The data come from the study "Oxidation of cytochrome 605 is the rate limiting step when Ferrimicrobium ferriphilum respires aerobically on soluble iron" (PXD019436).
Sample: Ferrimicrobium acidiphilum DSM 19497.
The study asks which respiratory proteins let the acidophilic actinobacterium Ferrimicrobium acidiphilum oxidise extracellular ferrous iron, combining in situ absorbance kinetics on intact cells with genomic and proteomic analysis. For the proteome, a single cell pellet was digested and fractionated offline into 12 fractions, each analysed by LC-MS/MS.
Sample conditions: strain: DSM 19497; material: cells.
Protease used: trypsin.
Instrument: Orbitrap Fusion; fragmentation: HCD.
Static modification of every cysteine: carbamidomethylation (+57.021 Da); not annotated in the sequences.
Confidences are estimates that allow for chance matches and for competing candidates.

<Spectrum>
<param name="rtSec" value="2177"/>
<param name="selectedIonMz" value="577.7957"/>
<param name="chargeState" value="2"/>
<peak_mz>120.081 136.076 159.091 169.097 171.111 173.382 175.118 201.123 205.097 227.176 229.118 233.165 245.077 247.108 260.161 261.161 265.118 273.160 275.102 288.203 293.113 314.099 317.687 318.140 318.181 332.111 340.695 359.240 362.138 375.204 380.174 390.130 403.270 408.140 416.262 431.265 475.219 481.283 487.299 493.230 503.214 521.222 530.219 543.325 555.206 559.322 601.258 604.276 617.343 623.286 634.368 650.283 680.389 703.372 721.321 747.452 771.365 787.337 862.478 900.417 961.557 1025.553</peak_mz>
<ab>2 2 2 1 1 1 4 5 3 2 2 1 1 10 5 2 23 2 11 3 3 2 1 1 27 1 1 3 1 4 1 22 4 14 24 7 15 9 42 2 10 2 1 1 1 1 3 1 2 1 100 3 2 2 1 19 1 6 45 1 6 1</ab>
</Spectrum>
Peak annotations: 120.08 is immonium F; 136.08 is immonium Y; 175.12 is y1; 201.12 is int(DI-CO); 229.12 is int(DI); 233.17 is int(IF-CO); 261.16 is int(IF); 265.12 is a2; 275.10 is b2-H2O; 288.20 is y2; 293.11 is b2; 317.69 is y6^2; 359.24 is y3; 390.13 is b3-H2O; 408.14 is b3; 416.26 is y4; 487.30 is y5; 493.23 is a4; 503.21 is b4-H2O; 521.22 is b4; 617.34 is y6-NH3; 634.37 is y6; 650.28 is b5-H2O; 721.32 is b6-H2O; 747.45 is y7; 862.48 is y8
Best candidate: EYDIFAGALR 99%
Elemental formula: C53H79N13O16 | Monoisotopic mass: 1153.5768 Da | Bond coverage: 8 of 9 | From protein: Glutathione import ATP-binding protein GsiA (gsiA1, A0A0D8FYT6) | Location: 353-362 | Species: Ferrimicrobium acidiphilum | Observed mass: 1153.577 Da | Order taken from the database: E1-Y2